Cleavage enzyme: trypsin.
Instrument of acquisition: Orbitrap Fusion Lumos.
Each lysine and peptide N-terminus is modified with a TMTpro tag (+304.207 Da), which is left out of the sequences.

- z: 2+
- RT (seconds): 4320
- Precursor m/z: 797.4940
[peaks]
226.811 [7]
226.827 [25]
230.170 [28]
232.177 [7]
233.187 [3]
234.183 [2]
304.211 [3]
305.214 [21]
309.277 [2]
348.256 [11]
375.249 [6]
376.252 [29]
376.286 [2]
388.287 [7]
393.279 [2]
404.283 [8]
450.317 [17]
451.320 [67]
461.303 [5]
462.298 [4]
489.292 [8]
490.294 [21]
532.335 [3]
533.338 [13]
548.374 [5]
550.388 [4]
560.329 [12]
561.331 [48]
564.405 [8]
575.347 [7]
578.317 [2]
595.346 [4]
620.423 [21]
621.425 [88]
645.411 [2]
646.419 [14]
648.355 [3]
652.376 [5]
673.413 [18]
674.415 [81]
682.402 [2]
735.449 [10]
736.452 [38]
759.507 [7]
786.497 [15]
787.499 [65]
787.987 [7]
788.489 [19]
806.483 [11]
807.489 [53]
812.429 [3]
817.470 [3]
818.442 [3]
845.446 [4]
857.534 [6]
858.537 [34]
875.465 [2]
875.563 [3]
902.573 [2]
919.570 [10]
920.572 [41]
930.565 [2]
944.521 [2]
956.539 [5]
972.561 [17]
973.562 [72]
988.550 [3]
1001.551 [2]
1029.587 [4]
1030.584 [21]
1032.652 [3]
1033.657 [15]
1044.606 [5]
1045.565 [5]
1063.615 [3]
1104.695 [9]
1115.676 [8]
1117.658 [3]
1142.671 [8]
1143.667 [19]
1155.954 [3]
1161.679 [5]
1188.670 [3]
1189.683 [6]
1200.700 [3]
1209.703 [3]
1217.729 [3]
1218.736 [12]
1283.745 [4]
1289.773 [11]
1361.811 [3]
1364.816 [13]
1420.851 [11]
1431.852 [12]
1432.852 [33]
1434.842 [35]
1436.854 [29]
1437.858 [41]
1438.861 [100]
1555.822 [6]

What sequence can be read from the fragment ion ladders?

Precursor m/z 797.4940, charge 2+, neutral mass 1592.973 Da.

The y series is read from the C-terminus and starts from water plus a proton (19.018):
y1 451.320: +432.302 = K(+304.21)
y2 564.405: +113.085 = L/I
y3 621.425: +57.020 = G
y4 736.452: +115.027 = D
y5 807.489: +71.037 = A
y6 920.572: +113.083 = L/I
y7 1033.657: +113.085 = L/I
y8 1104.695: +71.038 = A
y9 1218.736: +114.041 = N
Gap from the last y ion to MH+: 375.24 = A with the terminal +304.21

The b ladder begins at 1.007 (a proton) and is read from the N-terminus:
b1 376.252: +375.245 = A with the terminal +304.21
b2 490.294: +114.042 = N
b3 561.331: +71.037 = A
b4 674.415: +113.084 = L/I
b5 787.499: +113.084 = L/I
b6 858.537: +71.038 = A
b7 973.562: +115.025 = D
b8 1030.584: +57.022 = G
b9 1143.667: +113.083 = L/I
Last b ion to MH+ minus water: 432.30 = K(+304.21)

The sequence assigned to this spectrum is ANALLADGLK, and its computed mass is 1592.975 Da. The steps do not tell L from I, so the letters chosen there are not shown by the ladders.

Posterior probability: 0.99
Ion assignments:
  621.425 y3
  674.415 b4
  973.562 b7
  451.320 y1
  787.499 b5
  807.489 y5
  561.331 b3
  920.572 y6
  736.452 y4
  858.537 b6
  376.252 b1
  490.294 b2
  305.214 intact tag
  1030.584 b8
  1143.667 b9
  788.489 p-H2O 2+
  1033.657 y7
  646.419 a4
  533.338 a3
  1218.736 y9
  348.256 a1
  1104.695 y8
  1115.676 a9
  564.405 y2
  759.507 a5
  956.539 b7-NH3
  462.298 a2